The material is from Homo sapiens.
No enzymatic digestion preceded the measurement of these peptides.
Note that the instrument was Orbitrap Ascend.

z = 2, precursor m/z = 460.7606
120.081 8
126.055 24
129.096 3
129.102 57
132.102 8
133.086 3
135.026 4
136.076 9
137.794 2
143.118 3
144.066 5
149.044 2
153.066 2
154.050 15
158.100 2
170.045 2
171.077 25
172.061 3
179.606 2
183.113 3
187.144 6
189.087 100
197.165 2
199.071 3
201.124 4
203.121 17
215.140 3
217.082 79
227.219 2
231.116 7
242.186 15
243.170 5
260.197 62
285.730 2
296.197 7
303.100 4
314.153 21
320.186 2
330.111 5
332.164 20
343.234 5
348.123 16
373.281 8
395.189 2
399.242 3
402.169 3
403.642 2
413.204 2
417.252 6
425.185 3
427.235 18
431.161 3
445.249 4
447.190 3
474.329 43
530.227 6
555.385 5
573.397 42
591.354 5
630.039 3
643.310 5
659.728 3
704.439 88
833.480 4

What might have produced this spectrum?
SEMVTIKL
Estimated probability: 0.99

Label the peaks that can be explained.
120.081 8 unknown
126.055 24 unknown
129.096 3 unknown
129.102 57 unknown
132.102 8 y1
133.086 3 unknown
135.026 4 unknown
136.076 9 unknown
137.794 2 unknown
143.118 3 unknown
144.066 5 unknown
149.044 2 unknown
153.066 2 unknown
154.050 15 unknown
158.100 2 unknown
170.045 2 unknown
171.077 25 unknown
172.061 3 unknown
179.606 2 unknown
183.113 3 VT-H2O internal
187.144 6 TI-CO internal
189.087 100 a2
197.165 2 unknown
199.071 3 b2-H2O
201.124 4 VT internal
203.121 17 MV-CO internal
215.140 3 TI internal
217.082 79 b2
227.219 2 unknown
231.116 7 MV internal
242.186 15 y2-H2O
243.170 5 y2-NH3
260.197 62 y2
285.730 2 unknown
296.197 7 unknown
303.100 4 unknown
314.153 21 MVT-H2O internal
320.186 2 unknown
330.111 5 b3-H2O
332.164 20 MVT internal
343.234 5 TIK internal
348.123 16 b3
373.281 8 y3
395.189 2 unknown
399.242 3 unknown
402.169 3 unknown
403.642 2 unknown
413.204 2 unknown
417.252 6 unknown
425.185 3 unknown
427.235 18 unknown
431.161 3 unknown
445.249 4 MVTI internal
447.190 3 b4
474.329 43 y4
530.227 6 b5-H2O
555.385 5 y5-H2O
573.397 42 y5
591.354 5 unknown
630.039 3 unknown
643.310 5 b6-H2O
659.728 3 unknown
704.439 88 y6
833.480 4 y7

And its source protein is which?
NFX1-type zinc finger-containing protein 1 (ZNFX1, Q9P2E3), residues 1399 to 1406.

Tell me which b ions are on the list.
b2, b3 and b4.